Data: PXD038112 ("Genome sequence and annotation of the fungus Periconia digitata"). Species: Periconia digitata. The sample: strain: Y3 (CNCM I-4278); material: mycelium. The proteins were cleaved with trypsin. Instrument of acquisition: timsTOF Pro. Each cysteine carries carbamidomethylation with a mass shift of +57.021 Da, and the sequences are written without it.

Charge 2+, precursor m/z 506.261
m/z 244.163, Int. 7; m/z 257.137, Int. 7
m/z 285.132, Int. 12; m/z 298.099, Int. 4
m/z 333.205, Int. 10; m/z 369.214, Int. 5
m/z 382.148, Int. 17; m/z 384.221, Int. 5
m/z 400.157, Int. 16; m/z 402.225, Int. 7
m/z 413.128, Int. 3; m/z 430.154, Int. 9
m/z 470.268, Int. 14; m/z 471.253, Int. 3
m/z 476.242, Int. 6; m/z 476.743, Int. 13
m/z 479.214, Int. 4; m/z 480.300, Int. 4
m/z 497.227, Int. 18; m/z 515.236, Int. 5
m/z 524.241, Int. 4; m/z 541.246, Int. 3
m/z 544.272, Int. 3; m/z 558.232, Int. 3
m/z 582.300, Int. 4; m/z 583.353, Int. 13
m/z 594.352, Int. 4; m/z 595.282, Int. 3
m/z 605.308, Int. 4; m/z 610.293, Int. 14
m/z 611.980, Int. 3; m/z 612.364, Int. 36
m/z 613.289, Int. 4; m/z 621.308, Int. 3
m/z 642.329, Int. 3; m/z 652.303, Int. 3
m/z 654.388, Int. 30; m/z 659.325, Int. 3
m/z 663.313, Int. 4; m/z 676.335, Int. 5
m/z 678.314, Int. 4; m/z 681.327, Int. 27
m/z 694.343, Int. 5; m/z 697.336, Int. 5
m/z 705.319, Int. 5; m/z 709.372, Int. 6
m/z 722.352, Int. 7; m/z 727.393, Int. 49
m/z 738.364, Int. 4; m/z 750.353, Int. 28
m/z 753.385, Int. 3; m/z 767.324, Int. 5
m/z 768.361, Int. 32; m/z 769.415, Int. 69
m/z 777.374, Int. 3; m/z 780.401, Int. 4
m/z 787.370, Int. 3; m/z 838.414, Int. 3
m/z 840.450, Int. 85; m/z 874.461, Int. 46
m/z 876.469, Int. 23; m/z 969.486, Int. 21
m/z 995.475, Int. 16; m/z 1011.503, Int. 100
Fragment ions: 244.163 = y2 | 257.137 = a2 | 285.132 = b2 | 382.148 = b3-18 | 384.221 = y4-18 | 400.157 = b3 | 582.300 = a5 | 594.352 = y6-18 | 610.293 = b5 | 612.364 = y6 | 663.313 = b6-18 | 681.327 = b6 | 727.393 = y7 | 750.353 = b7-18 | 768.361 = b7 | 874.461 = y8
Proposed sequence: HFDPIASPK
Conf.: 99%
PTMs: none | Theoretical neutral mass: 1010.5185 Da | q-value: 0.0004 | Source protein: Peptidase A1 domain-containing protein (PDIGIT_LOCUS2820, A0A9W4U7X2) | Residues: 594-602